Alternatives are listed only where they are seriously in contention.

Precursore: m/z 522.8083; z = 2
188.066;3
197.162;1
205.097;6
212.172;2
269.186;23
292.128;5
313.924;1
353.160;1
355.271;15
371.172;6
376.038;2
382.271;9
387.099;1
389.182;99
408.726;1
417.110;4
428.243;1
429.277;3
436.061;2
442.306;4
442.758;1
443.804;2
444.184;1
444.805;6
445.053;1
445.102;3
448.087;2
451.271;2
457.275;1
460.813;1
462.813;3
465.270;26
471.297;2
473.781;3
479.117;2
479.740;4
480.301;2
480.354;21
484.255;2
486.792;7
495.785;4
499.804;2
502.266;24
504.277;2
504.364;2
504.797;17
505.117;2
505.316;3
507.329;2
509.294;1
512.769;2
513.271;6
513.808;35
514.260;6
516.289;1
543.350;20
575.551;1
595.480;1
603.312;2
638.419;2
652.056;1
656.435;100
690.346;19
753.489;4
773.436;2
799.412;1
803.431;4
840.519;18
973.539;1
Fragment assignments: y1 at 205.097 | y2 at 292.128 | y3 at 389.182 | y4 at 502.266 | y5 at 603.312 | y6 at 690.346 | y7 at 803.431 | b3 at 355.271 | b4 at 442.306 | b5 at 543.350 | b6 at 656.435 | b7 at 753.489 | b8 at 840.519 | y3-H2O at 371.172 | y4-H2O at 484.255 | b6-H2O at 638.419 | parent-H2O^2 at 513.808
Ranked matches:
#1 KIISTLPSW (confident)
Modifications: none | Share of listed intensity explained: 64% | Bonds covered: 7 of 8 | Source protein: Death-associated protein kinase 1 (DAPK1, P53355) | Location: 968-976

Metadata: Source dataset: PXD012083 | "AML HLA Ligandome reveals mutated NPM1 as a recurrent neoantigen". organism=Homo sapiens. The peptides were not produced by a protease digestion step. Fragmentation used: CID.